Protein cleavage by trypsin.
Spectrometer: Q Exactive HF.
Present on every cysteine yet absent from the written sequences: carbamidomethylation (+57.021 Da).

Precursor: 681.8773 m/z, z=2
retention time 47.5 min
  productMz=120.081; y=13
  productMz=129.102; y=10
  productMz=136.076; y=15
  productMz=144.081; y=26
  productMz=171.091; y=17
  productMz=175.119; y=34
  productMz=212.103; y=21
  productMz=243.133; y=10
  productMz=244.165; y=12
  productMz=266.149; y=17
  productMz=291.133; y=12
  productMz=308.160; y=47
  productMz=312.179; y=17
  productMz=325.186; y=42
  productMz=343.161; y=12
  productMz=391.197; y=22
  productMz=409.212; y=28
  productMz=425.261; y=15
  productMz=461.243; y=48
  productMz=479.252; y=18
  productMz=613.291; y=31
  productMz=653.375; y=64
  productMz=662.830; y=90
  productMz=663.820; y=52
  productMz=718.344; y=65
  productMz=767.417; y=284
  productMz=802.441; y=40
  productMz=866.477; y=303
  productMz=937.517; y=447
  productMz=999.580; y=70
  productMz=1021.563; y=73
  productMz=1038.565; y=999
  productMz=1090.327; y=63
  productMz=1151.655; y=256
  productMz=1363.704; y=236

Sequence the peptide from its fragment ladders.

For precursor m/z 681.8773 and charge 2+: neutral mass 1361.740 Da.

y series read C-terminus first; origin at water plus a proton (19.018):
y1 175.119: +156.101 = R
y2 312.179: +137.060 = H
y3 425.261: +113.082 = L/I
y5 653.375: +228.114 = a gap that fits D + L/I, or E + V (order open)
y6 767.417: +114.042 = N
y7 866.477: +99.060 = V
y8 937.517: +71.040 = A
y9 1038.565: +101.048 = T
y10 1151.655: +113.090 = L/I
Beyond the last y ion, up to the whole peptide (MH+): 211.09 = a gap that fits N + P (order open)

b-ion ladder, read starting at the N-terminus, from a single proton (1.007):
b2 212.103: +211.096 = a gap that fits N + P (order open)
b3 325.186: +113.083 = L/I

Partial sequence: [gap 211.096]LTAVN[gap 228.114]LHR. L is written for L/I.

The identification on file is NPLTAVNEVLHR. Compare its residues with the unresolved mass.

211.096 Da is NP, whose residues add up to 211.096.
228.114 Da is EV, whose residues add up to 228.111.
The whole peptide comes to 1361.742 Da, against 1361.740 measured.

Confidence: near certain, 99%
Fragment ions: 175.119 is y1, 312.179 is y2, 425.261 is y3, 653.375 is y5, 767.417 is y6, 866.477 is y7, 937.517 is y8, 1038.565 is y9, 1151.655 is y10, 212.103 is b2, 325.186 is b3, 308.160 is b3-NH3, 409.212 is b4-NH3, 479.252 is b5-H2O, 343.161 is int VNE